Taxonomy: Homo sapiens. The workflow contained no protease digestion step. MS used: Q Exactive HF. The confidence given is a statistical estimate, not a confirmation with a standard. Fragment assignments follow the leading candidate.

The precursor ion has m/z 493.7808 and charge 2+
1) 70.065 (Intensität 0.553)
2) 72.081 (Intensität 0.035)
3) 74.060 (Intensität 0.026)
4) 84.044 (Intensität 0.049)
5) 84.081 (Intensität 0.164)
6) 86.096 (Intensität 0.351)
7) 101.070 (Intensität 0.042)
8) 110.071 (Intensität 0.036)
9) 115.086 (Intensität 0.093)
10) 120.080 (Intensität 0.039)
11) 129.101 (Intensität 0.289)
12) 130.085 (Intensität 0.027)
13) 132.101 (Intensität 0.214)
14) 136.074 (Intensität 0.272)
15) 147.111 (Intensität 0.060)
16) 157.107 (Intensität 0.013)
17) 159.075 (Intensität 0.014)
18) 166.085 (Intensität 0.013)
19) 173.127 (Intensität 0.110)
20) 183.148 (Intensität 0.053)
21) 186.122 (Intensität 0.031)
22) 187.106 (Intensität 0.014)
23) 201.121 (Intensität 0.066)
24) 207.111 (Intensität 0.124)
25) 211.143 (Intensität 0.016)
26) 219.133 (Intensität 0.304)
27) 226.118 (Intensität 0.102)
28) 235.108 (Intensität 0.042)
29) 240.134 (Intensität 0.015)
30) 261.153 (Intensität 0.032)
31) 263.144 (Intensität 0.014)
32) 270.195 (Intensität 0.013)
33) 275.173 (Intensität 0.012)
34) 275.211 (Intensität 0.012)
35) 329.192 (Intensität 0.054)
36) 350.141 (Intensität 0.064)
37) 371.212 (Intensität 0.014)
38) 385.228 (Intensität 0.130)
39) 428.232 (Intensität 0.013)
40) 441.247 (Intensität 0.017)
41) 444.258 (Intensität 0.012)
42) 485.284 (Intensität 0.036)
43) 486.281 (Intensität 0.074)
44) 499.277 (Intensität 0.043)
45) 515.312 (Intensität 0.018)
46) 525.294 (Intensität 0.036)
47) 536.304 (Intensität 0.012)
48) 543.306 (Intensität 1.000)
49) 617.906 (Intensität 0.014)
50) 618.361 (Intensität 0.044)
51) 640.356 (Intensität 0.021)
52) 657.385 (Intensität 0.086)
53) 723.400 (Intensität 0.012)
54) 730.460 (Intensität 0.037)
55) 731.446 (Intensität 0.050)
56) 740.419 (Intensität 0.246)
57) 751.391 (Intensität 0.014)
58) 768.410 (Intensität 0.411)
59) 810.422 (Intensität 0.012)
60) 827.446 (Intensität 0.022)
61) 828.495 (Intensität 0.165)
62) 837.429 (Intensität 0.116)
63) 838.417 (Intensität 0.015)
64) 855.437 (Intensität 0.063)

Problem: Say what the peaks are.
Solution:
m/z 132.10: y1 +L
m/z 219.13: y2 +S
m/z 444.26: y4 +PQ
m/z 270.20: b2 +RL
m/z 385.23: b3 +D
m/z 486.28: b4 +T
m/z 543.31: b5 +G
m/z 640.36: b6 +P
m/z 768.41: b7 +Q
m/z 855.44: b8 +S
m/z 428.23: b8²⁺
m/z 201.12: y2-H2O
m/z 329.19: y3-H2O
m/z 525.29: b5-H2O
m/z 263.14: b5-H2O²⁺
m/z 751.39: b7-NH3
m/z 837.43: b8-H2O
m/z 838.42: b8-NH3
m/z 515.31: a5
m/z 740.42: a7
m/z 827.45: a8
m/z 485.28: precursor-NH3²⁺
m/z 70.07: imm. P
m/z 74.06: imm. T
m/z 84.04: imm. Q-NH3
m/z 86.10: imm. L/I
m/z 101.07: imm. Q

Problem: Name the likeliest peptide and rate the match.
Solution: RLDTGPQSL (99%)

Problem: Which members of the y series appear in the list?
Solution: y1, y2 and y4.

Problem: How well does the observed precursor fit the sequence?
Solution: By calculation the m/z is 493.7669, which means an error of +28.1 ppm.

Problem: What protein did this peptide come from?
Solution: General transcription factor IIF subunit 1 (GTF2F1, P35269), residues 424 to 432.